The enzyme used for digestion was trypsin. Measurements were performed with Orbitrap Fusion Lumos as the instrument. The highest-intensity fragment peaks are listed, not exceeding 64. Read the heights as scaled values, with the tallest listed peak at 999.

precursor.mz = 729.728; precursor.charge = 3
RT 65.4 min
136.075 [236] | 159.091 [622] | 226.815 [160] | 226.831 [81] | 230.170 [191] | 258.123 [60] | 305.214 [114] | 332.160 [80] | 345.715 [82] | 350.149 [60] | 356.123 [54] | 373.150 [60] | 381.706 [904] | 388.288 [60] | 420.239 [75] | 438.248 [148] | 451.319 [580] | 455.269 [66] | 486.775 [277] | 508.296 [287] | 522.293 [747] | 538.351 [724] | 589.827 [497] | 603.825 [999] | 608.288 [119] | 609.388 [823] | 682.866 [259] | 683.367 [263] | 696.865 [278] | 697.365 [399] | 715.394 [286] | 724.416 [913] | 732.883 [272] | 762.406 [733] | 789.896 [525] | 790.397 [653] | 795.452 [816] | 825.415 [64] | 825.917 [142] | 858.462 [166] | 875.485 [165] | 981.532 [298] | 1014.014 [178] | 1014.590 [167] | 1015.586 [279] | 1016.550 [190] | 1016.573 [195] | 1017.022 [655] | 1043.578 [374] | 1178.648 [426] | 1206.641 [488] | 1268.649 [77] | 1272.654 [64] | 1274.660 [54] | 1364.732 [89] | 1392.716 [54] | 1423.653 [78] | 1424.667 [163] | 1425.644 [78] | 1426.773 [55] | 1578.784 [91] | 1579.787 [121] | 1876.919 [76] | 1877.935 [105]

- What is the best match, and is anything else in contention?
  #1 (tmtpro)-REGDLPAYWADASK(tmtpro) - 99%

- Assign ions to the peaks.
  451.319	y1
538.351	y2
609.388	y3
724.416	y4
795.452	y5
981.532	y6
762.406	b4
381.706	b4^2+
875.485	b5
438.248	b5^2+
486.775	b6^2+
1043.578	b7
522.293	b7^2+
1206.641	b8
603.825	b8^2+
1392.716	b9
696.865	b9^2+
1578.784	b11
789.896	b11^2+
825.415	b12^2+
858.462	b5-NH3
1015.586	a7
1178.648	a8
1364.732	a9
258.123	int. WA
332.160	int. PAY
350.149	int. YW
373.150	int. WAD
136.075	imm(Y)
159.091	imm(W)
305.214	intact tag
697.365	b9^2+ isotope
790.397	b11^2+ isotope
1579.787	b11 isotope

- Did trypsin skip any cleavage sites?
  1; cleavage was missed after R1.

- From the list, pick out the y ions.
  y1, y2, y3, y4, y5 and y6.

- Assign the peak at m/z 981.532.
  At m/z 981.532: y6, corresponding to the last 6 residues (WADASK), charge 1+.

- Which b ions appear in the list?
  b4, b5, b6, b7, b8, b9, b11 and b12.